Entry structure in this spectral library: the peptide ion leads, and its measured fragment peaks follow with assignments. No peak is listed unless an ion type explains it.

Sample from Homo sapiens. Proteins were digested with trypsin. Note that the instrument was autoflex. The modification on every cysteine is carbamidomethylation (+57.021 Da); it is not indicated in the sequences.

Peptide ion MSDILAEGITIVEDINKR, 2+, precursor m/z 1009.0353
334.105 / 293 [b3]; 417.258 / 204 [y3]; 429.232 / 301 [int(SDIL)]; 447.199 / 176 [b4]; 542.266 / 170 [b5-H2O]
560.270 / 554 [b5]; 603.312 / 224 [a6]; 631.316 / 379 [b6]; 729.391 / 186 [y13^2]; 760.354 / 577 [b7]
774.402 / 147 [y6]; 785.930 / 158 [y14^2]; 817.367 / 203 [b8]; 842.488 / 306 [y15^2]; 873.477 / 686 [y7]
902.467 / 164 [a9]; 930.456 / 129 [b9]; 986.571 / 317 [y8]; 1000.036 / 136 [p-H2O^2]; 1013.507 / 224 [b10-H2O]
1031.510 / 134 [b10]; 1087.603 / 1000 [y9]; 1126.580 / 153 [b11-H2O]; 1257.718 / 310 [y11]; 1457.802 / 380 [y13]
Chance of being right: 99%

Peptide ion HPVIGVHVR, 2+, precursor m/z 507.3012
316.172 / 180 [b3-H2O]; 429.257 / 146 [b4-H2O]; 438.772 / 145 [y8^2]; 447.273 / 105 [b4]; 498.298 / 427 [p-H2O^2]
510.315 / 169 [y4]; 567.337 / 230 [y5]; 680.415 / 258 [y6]; 779.486 / 375 [y7]; 821.472 / 135 [b8-H2O]
859.514 / 89 [y8-NH3]; 876.538 / 1000 [y8]
Chance of being right: 99%

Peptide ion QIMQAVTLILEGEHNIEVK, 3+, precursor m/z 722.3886
242.151 / 299 [b2]; 331.145 / 302 [int(MQA)]; 373.187 / 466 [b3]; 484.223 / 262 [b4-NH3]; 527.754 / 170 [y9^2]
555.255 / 432 [b5-NH3]; 584.301 / 354 [y10^2]; 640.848 / 419 [y11^2]; 688.370 / 158 [y12-H2O^2]; 697.385 / 261 [y12^2]
716.386 / 980 [p-H2O^3]; 747.910 / 775 [y13^2]; 755.378 / 282 [b7-NH3]; 797.439 / 321 [y14^2]; 832.965 / 244 [y15^2]
833.459 / 334 [y15^2 isotope]; 867.467 / 391 [b8-H2O]; 868.456 / 372 [y7]; 888.475 / 284 [y16-NH3^2]; 896.998 / 408 [y16^2]
925.471 / 788 [y8]; 951.488 / 257 [b17-H2O^2]; 962.508 / 330 [y17^2]; 980.547 / 209 [b9-H2O]; 1054.512 / 1000 [y9]
1167.599 / 679 [y10]; 1280.691 / 152 [y11]; 1281.698 / 220 [y11 isotope]
Chance of being right: 99%

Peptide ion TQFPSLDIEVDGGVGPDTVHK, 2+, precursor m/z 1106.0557
230.113 / 113 [b2]; 284.172 / 173 [y2]; 413.201 / 203 [int(PSLD)]; 655.327 / 88 [y13^2]; 674.356 / 506 [b6]
696.376 / 200 [y6]; 753.385 / 349 [y7]; 771.372 / 84 [b7-H2O]; 789.371 / 227 [b7]; 852.448 / 177 [y8]
902.467 / 114 [b8]; 909.441 / 100 [y18-NH3^2]; 917.961 / 1000 [y18^2]; 966.504 / 201 [y10]; 991.496 / 809 [y19^2]
1047.019 / 112 [y20-NH3^2]; 1081.522 / 403 [y11]; 1097.043 / 159 [p-H2O^2]; 1422.697 / 80 [y14]; 1441.713 / 118 [b14-NH3]
Chance of being right: 99%